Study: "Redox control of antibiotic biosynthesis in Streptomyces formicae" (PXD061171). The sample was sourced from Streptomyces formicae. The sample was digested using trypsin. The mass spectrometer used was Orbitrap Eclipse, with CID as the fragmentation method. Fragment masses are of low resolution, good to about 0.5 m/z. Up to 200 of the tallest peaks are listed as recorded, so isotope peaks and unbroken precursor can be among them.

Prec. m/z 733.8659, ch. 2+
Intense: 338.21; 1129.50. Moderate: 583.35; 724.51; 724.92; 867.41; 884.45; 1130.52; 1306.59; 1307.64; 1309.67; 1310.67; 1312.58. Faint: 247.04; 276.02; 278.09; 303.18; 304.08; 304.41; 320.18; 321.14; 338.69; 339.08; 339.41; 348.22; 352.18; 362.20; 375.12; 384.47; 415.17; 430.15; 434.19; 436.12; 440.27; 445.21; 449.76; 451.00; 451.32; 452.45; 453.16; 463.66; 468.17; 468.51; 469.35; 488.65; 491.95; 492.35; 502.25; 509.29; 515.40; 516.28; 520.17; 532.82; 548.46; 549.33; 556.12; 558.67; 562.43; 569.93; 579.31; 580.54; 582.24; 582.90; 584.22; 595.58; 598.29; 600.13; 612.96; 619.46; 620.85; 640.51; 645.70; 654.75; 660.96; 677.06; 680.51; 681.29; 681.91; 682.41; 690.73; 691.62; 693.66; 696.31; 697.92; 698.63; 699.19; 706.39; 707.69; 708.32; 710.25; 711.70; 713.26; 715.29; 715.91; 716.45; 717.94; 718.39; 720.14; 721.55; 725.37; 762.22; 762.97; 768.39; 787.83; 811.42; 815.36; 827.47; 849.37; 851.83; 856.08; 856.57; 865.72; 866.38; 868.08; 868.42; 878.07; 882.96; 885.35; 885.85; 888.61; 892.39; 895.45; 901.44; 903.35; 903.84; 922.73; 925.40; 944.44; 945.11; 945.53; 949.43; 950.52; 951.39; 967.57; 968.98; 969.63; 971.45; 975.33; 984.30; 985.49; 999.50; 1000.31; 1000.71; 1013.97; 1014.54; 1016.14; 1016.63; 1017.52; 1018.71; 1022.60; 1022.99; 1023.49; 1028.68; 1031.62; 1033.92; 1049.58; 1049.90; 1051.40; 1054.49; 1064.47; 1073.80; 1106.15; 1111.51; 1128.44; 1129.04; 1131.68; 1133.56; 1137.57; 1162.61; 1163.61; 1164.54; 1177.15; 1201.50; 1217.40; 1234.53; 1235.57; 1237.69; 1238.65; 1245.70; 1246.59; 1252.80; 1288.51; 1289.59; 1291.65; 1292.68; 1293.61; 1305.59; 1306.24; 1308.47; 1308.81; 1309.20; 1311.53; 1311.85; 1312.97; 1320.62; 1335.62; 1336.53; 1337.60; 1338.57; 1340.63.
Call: [TMTpro]-YDGGAVFDYR
Match confidence: 0.99
Elemental formula: C61[13C]7H96N14[15N]2O20; Calculated monoisotopic mass: 1465.7162 Da; Mass error: +0.7 ppm; Matched intensity: 56%; Source protein: Putative lipoprotein (KY5_2470, A0A291Q7F9); Residues: 257-266; Neutral mass: 1465.717 Da
Assigned peaks: 321.14: y2-NH3; 338.21: y2; 468.17: b1; 583.35: b2; 584.22: b2+i; 681.29: y5-H2O; 724.51: prec-H2O^2; 768.39: b5; 884.45: y8; 885.35: y8+i; 999.50: y9; 1000.31: y9+i; 1014.54: b7; 1129.50: b8; 1130.52: b8+i; 1292.68: b9; 1293.61: b9+i